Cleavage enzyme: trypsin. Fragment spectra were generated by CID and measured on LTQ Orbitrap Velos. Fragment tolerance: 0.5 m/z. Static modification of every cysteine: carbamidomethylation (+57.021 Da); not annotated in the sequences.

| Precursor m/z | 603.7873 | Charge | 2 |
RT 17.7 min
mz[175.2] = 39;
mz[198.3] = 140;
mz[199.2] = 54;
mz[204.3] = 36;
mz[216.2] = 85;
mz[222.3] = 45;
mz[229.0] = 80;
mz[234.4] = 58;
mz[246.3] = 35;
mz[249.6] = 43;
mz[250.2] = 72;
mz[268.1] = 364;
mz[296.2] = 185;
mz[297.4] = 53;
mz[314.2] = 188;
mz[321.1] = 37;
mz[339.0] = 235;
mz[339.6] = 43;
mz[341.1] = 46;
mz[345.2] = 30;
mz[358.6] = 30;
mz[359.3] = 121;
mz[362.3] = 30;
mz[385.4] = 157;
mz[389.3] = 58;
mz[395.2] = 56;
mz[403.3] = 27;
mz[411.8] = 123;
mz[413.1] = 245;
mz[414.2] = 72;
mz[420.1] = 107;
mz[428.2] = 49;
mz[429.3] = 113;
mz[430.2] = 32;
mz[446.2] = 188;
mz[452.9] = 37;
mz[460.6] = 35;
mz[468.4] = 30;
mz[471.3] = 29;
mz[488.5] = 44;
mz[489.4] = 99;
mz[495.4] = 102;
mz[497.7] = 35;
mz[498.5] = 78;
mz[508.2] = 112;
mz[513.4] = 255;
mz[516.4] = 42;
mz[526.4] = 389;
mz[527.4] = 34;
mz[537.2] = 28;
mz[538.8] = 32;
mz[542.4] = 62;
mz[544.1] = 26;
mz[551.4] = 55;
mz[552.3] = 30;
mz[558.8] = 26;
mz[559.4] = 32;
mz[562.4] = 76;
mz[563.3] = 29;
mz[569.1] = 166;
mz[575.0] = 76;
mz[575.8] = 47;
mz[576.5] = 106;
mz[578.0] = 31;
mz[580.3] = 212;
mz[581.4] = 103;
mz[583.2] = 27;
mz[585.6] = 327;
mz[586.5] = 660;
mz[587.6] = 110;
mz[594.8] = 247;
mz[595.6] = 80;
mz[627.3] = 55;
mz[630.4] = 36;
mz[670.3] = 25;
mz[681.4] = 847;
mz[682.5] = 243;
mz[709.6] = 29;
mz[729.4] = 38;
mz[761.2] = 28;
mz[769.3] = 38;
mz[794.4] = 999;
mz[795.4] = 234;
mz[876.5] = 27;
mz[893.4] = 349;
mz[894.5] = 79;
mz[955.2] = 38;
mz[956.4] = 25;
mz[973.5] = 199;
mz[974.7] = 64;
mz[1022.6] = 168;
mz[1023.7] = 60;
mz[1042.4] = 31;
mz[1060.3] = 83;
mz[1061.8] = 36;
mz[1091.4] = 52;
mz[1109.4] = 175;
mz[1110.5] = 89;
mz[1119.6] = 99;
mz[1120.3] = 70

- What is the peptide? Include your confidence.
  - PSEVITCGESK	99%

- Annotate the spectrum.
  216.2: y2-18; 296.2: b3-18; 314.2: b3; 345.2: y3-18; 395.2: b4-18; 403.3: y4-17; 420.1: y4; 526.4: b5; 527.4: b5 iso1; 580.3: y5; 581.4: y5 iso1; 594.8: precursor-18(2+); 681.4: y6; 682.5: y6 iso1; 794.4: y7; 795.4: y7 iso1; 876.5: y8-17; 893.4: y8; 894.5: y8 iso1; 973.5: b9; 974.7: b9 iso1; 1022.6: y9; 1023.7: y9 iso1; 1042.4: b10-18; 1109.4: y10; 1110.5: y10 iso1

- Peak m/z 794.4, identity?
  At m/z 794.4: y7, corresponding to the last 7 residues (ITCGESK), charge 1+.

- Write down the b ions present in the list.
  b3, b5 and b9.

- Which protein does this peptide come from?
  Effector protein PevD1 like (HYQ45_011649, A0A8I2ZDY5), residues 78 to 88 (not unique: other genes encoding it, 1).